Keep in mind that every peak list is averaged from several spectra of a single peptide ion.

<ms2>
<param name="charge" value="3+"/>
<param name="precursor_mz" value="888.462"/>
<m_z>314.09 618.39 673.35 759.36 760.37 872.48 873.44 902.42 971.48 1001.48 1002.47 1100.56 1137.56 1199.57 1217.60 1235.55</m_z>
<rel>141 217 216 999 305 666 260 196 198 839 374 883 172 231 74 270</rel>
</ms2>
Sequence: GPPPSFTAFSFVTQVVEISPESIAR
Reliability: probable, 90%
Molecular formula: C123H187N29O37 | Calculated monoisotopic mass: 2662.3643 Da | Matched intensity: 91%
Assigned peaks: 618.39: b12++ | 759.36: y7 | 760.37: y7 M+1 | 872.48: y8 | 873.44: y8 M+1 | 902.42: b9 | 971.48: b10-H2O | 1001.48: y9 | 1002.47: y9 M+1 | 1100.56: y10 | 1199.57: y11 | 1217.60: b12-H2O | 1235.55: b12

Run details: Species of origin: Zea mays. Fragment ions were generated by HCD. MS2 resolution: low (0.5 m/z tolerance).